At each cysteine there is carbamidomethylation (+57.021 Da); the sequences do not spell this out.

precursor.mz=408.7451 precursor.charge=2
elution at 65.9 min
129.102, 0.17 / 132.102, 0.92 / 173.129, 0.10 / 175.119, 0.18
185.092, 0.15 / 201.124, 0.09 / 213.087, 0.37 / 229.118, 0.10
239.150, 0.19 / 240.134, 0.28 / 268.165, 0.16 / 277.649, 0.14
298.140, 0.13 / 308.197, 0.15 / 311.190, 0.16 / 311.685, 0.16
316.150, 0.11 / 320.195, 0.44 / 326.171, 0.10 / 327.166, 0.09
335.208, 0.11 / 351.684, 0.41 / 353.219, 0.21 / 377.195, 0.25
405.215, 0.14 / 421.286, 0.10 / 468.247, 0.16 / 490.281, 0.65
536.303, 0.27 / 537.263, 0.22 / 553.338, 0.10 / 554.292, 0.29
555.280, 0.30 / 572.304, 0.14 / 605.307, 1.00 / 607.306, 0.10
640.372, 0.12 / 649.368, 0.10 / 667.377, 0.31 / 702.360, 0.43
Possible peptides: {"QKIDSLL": "90%"}
Elemental formula: C36H65N9O12
Calculated mass: 815.4753 Da
Mass error: +0.5 ppm
Explained intensity: 33%
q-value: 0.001
Protein match: Thioredoxin (trxA_2, A0AAI8QGS0)
Protein positions: 99-105
Protein's organism: Helicobacter cinaedi
Measured neutral mass: 815.476 Da
Stretches of unproven order: Q1-S5
Labelled peaks: 132.10 [y1], 239.15 [b2-H2O], 240.13 [b2-NH3], 277.65 [b5-H2O 2+], 298.14 [int IDS-H2O], 316.15 [int IDS], 353.22 [b3-NH3], 468.25 [b4-NH3], 554.29 [b5-H2O], 555.28 [b5-NH3], 572.30 [b5], 667.38 [b6-H2O]
Likely also present: LPDIAMR, charge 2, m/z 408.23; its peaks: 175.12 [y1], 326.17 [b3], 377.20 [y3], 490.28 [y4], 605.31 [y5], 702.36 [y6]

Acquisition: Sample species: Helicobacter cinaedi CCUG 18818 = ATCC BAA-847. Digested with trypsin. Measurements were performed with Q Exactive HF as the instrument.